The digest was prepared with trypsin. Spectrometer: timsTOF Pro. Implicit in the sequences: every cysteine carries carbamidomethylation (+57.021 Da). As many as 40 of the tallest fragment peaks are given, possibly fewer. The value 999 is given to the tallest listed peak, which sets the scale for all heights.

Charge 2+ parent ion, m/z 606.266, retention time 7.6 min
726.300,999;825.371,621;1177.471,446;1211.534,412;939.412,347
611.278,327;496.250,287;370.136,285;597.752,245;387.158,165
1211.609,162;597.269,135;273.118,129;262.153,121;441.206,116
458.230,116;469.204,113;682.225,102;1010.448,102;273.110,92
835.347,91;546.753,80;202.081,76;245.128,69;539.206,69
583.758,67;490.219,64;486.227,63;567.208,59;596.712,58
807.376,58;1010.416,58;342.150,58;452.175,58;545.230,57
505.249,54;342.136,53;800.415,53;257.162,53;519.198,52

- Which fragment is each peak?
  y2 +SR (262.153) | y4 +AY (496.250) | y5 +D (611.278) | y6 +D (726.300) | y7 +V (825.371) | y8 +N (939.412) | y9 +A (1010.448) | b2 +SN (202.081) | b3 +A (273.118) | b4 +N (387.158) | b5 +V (486.227) | b4-NH3 (370.136) | b5-NH3 (469.204) | a5 (458.230) | precursor-NH3++ (597.752)

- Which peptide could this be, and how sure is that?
  SNANVDDAYSR
Posterior probability: 0.99

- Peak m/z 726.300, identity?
  The ion observed at m/z 726.300 is y6. It represents the last 6 residues (DDAYSR), charge 1+.

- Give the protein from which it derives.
  Monopolar spindle protein 2 (MPS2, P53159), residues 373 to 383.

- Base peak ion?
  That's y6 at m/z 726.300, in other words the last 6 residues (DDAYSR), charge 1+.

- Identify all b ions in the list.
  b2, b3, b4 and b5.